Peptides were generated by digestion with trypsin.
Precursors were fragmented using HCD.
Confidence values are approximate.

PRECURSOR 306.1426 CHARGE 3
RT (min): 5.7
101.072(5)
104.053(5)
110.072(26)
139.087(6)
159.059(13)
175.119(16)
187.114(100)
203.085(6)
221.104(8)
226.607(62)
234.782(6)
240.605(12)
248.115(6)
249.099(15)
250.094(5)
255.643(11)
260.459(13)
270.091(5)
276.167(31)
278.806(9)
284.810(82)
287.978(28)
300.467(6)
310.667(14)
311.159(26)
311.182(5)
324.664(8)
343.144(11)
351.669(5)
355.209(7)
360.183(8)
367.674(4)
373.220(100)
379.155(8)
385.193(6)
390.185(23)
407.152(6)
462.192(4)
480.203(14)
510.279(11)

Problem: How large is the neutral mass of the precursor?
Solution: That works out to 915.406 Da: (m/z − 1.00728) × 3.

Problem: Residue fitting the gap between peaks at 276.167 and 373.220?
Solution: Subtraction gives 97.053, which matches the residue mass of proline (P) (97.053).

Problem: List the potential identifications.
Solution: {"M(ox)MQHPTR": 0.90, "MM(ox)QHPTR": 0.05}

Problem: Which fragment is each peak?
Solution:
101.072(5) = imm(Q)
104.053(5) = imm(M)
110.072(26) = imm(H)
139.087(6) = ?
159.059(13) = ?
175.119(16) = y1
187.114(100) = y3^2
203.085(6) = ?
221.104(8) = ?
226.607(62) = ?
234.782(6) = ?
240.605(12) = ?
248.115(6) = ?
249.099(15) = ?
250.094(5) = ?
255.643(11) = y4^2
260.459(13) = ?
270.091(5) = ?
276.167(31) = y2
278.806(9) = ?
284.810(82) = p-CH4SO^3
287.978(28) = ?
300.467(6) = p-NH3^3
310.667(14) = y5-H2O^2
311.159(26) = y5-NH3^2
311.182(5) = ?
324.664(8) = ?
343.144(11) = b3-CH4SO
351.669(5) = ?
355.209(7) = y3-H2O
360.183(8) = ?
367.674(4) = ?
373.220(100) = y3
379.155(8) = ?
385.193(6) = y6^2
390.185(23) = ?
407.152(6) = ?
462.192(4) = ?
480.203(14) = b4-CH4SO
510.279(11) = y4